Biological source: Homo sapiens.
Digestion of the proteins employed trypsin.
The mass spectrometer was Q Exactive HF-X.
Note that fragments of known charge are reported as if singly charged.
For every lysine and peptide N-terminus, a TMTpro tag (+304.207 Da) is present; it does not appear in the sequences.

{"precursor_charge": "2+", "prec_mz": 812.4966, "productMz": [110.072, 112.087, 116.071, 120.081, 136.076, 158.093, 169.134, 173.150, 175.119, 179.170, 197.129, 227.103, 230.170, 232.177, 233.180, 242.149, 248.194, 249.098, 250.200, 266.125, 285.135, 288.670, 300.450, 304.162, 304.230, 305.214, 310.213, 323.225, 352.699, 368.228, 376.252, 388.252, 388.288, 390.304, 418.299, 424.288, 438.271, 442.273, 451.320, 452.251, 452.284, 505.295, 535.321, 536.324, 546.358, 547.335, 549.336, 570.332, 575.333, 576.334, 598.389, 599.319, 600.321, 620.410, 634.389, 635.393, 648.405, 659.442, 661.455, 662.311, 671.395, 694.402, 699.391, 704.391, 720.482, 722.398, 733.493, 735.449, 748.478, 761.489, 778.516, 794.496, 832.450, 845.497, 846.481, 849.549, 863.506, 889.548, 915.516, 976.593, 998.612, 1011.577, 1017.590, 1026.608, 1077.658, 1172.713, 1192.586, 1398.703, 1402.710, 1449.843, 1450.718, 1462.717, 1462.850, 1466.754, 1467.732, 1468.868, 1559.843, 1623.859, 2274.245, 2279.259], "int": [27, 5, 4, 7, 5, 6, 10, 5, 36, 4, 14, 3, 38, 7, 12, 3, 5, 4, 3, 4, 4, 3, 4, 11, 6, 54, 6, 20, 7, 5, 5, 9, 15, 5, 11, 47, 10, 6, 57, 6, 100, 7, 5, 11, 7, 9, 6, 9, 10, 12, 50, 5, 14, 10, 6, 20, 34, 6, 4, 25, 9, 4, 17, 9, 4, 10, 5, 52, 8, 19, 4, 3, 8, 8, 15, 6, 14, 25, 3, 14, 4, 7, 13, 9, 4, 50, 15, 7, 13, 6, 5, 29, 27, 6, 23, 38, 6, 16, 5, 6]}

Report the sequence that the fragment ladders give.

The precursor ion at m/z 812.4966 carries charge 2+, so its neutral mass is 1622.979 Da.

We read the y series from the C-terminus, starting from water plus a proton (19.018):
y1 451.320: +432.302 = K(+304.21)
y2 598.389: +147.069 = F
y3 735.449: +137.060 = H
y4 863.506: +128.057 = Q
y5 976.593: +113.087 = L/I
y7 1172.713: +196.120 = possibly P + V (order not shown)
Whole peptide (MH+) minus the last y ion: 451.27 = F with the terminal +304.21

Take a proton (1.007) as the start and read the b series from the N-terminus:
b1 452.284: +451.277 = F with the terminal +304.21
b2 549.336: +97.052 = P
b3 648.405: +99.069 = V
b4 761.489: +113.084 = L/I
b5 889.548: +128.059 = Q
b6 1026.608: +137.060 = H
What is left from the last b ion to MH+ less water: 579.37 = possibly F + K(+304.21) (order not shown)

Answer: the peptide is FPVIQHFK, with calculated mass 1622.979 Da. The masses do not tell L from I, so that choice is not read from the ladders.

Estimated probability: 99%
Peak labels:
- y1, 451.320
- y2, 598.389
- y3, 735.449
- y4, 863.506
- y5, 976.593
- y7, 1172.713
- b1, 452.284
- b2, 549.336
- b3, 648.405
- b4, 761.489
- b5, 889.548
- b6, 1026.608
- y4-H2O, 845.497
- y4-NH3, 846.481
- b6-NH3²⁺, 505.295
- a1, 424.288
- a3, 620.410
- a4, 733.493
- a6, 998.612
- internal PVI, 310.213
- internal PVIQ, 438.271
- internal PVIQH, 575.333
- internal PVIQHF, 722.398
- imm(H), 110.072
- imm(F), 120.081
- whole tag, 305.214